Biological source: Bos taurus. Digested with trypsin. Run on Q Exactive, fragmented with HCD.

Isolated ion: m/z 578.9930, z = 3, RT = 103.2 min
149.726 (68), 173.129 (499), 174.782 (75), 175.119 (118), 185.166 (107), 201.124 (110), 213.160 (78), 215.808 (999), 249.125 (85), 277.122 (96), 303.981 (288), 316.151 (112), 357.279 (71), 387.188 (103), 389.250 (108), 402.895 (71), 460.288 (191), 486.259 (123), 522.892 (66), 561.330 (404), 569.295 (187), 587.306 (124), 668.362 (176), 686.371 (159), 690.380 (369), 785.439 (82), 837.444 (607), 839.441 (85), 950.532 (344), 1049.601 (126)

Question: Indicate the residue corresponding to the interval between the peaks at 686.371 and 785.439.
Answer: With a residue mass of 99.068, valine (V) matches the gap of 99.068.

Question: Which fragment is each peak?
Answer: {"y1 +R": 175.12, "y3 +TL": 389.25, "y4 +A": 460.29, "y5 +T": 561.33, "y6 +E": 690.38, "y7 +F": 837.44, "y8 +L": 950.53, "y9 +V": 1049.60, "b2 +TV": 201.12, "b6": 587.31, "b7 +V": 686.37, "b8 +V": 785.44, "b6-H2O": 569.30, "b7-H2O": 668.36, "a2": 173.13, "internal VL-CO": 185.17, "internal VL": 213.16, "internal SDL": 316.15, "internal SDLA": 387.19}

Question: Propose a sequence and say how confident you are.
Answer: TVSDLAVVLFETATLR
Conf.: 0.99

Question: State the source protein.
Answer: Endoplasmin (HSP90B1, Q95M18), residues 709 to 724.

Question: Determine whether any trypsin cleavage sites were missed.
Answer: None.

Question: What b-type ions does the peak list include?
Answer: b2, b6, b7 and b8.